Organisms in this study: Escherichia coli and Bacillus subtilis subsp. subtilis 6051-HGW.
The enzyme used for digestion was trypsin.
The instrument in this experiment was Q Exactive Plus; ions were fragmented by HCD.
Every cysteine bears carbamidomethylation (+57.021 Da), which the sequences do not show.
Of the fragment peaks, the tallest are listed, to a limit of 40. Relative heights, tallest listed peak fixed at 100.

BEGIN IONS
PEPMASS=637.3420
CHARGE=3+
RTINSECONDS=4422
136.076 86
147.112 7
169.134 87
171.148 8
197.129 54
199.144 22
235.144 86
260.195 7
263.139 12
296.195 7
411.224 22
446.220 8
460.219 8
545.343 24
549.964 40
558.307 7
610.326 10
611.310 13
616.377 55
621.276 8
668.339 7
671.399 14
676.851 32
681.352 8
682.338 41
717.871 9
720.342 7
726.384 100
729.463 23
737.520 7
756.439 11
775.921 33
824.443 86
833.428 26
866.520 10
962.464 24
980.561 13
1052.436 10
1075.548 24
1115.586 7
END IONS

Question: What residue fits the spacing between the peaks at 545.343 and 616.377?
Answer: Observed difference: 71.034. Matching residue: alanine (A). Residue mass: 71.037.

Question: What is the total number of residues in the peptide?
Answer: Residue count: 17.

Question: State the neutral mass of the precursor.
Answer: 1909.004 Da, which is the difference m/z − 1.00728 multiplied by 3.

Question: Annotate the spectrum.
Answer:
Y immonium: 136.076
int. VP-28: 169.134
int. VV-28: 171.148
int. VP: 197.129
int. VV: 199.144
a2: 235.144
b2: 263.139
int. VPV: 296.195
int. PVVD: 411.224
y5: 545.343
y15^3+: 549.964
y11-18^2+: 610.326
y6: 616.377
y12-17^2+: 668.339
y12^2+: 676.851
y13-17^2+: 717.871
y13^2+: 726.384
y7: 729.463
y14^2+: 775.921
y15^2+: 824.443
y8: 866.520
y9: 980.561

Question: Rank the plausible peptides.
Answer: YVPVVDEQNHLAGIVTR
Probability correct: 99%
Other possibilities: none found